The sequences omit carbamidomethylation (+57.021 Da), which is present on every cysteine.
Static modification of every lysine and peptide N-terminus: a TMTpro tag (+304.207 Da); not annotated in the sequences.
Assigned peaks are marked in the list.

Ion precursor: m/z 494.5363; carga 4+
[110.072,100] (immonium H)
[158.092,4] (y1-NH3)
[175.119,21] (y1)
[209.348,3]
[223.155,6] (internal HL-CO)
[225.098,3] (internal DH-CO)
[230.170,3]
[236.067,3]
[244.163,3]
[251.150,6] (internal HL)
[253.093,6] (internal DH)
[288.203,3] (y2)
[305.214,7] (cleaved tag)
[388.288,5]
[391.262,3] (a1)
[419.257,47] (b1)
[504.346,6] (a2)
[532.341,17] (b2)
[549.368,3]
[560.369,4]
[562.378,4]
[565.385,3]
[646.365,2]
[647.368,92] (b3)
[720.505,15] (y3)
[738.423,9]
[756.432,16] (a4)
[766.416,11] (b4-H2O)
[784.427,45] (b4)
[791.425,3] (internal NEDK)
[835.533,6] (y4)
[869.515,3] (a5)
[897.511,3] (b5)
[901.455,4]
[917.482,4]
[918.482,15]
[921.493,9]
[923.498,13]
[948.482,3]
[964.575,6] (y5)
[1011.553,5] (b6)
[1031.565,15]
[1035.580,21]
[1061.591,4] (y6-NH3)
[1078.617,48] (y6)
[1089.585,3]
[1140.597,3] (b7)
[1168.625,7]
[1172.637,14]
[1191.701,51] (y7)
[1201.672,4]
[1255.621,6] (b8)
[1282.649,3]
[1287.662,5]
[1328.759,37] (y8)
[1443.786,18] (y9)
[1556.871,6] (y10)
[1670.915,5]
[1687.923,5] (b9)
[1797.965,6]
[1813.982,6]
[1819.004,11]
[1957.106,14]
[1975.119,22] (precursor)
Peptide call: NIDHLNEDKLR (confidence 99%)
PTMs: only the fixed ones
Chemical formula: C73[13C]14H145N21[15N]4O26
Theoretical neutral mass: 1974.1144 Da
Mass error: +0.9 ppm
Cleavages seen: 10 of 10
Source protein: Troponin T, cardiac muscle isoform X1 (TNNT2, A0A9F2N9I6)
Residues: 203-213
Neutral mass: 1974.116 Da
Order not shown by the fragments: none

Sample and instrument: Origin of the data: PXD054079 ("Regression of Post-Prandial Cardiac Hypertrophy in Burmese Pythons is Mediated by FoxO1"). Organism: Python bivittatus. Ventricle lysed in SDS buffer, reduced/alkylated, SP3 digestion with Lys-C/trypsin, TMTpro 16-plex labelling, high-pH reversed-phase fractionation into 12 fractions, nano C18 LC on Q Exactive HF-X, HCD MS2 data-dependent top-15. Recorded for this sample: material: heart ventricle tissue; mixed: pooled feeding timepoints (TMT multiplex). The protein sample was treated with trypsin for digestion. Instrument for these spectra: Q Exactive HF-X. The software merged each recognised isotope cluster into one peak at charge 1.